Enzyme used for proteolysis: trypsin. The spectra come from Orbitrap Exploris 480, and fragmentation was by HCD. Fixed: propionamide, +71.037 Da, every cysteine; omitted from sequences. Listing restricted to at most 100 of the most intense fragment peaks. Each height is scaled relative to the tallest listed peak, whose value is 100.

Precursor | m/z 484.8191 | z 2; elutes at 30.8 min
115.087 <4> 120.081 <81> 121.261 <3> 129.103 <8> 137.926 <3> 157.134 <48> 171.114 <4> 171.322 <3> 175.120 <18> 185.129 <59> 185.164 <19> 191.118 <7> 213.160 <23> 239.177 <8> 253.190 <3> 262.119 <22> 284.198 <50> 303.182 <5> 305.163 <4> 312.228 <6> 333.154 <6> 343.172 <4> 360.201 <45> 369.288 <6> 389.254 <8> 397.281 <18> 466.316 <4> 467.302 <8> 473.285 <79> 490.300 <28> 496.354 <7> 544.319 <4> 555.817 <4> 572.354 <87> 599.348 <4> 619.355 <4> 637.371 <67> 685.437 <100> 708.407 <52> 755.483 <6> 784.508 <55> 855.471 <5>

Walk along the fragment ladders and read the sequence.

Taking the precursor at m/z 484.8191 with its charge of 2+, we get a neutral mass of 967.624 Da.

We read the y series from the C-terminus, starting from water plus a proton (19.018):
y1 175.120: +156.102 = R
y? 303.182: +128.062 = a gap (could be Q, or A + G, in either order)
y? 360.201: +57.019 = G
y? 473.285: +113.084 = L/I
y? 572.354: +99.069 = V
y? 685.437: +113.083 = L/I
y? 784.508: +99.071 = V
Final y -> MH+: 184.12 = a gap (could be A + L/I, in either order)

Beginning at a proton (1.007), read the b ions from the N-terminus:
b2 185.129: +184.122 = a gap (could be A + L/I, in either order)
b3 284.198: +99.069 = V
b4 397.281: +113.083 = L/I
b5 496.354: +99.073 = V

What the steps support is <gap 184.122>VLVLG<gap 128.062>R; they leave the rest open. I and L are not distinguished.

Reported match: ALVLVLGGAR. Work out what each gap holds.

Gap 184.122 -> AL (184.121)
Gap 128.062 -> GA (128.059)
Peptide mass: 967.618 Da (calculated).

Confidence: 99%
Fragment annotation:
  175.120 y1
  303.182 y3
  360.201 y4
  473.285 y5
  572.354 y6
  685.437 y7
  784.508 y8
  185.129 b2
  284.198 b3
  397.281 b4
  496.354 b5
  343.172 y4-17
  157.134 a2
  369.288 a4
  171.114 int. LG
  185.164 int. LV-28
  213.160 int. LV
  312.228 int. VLV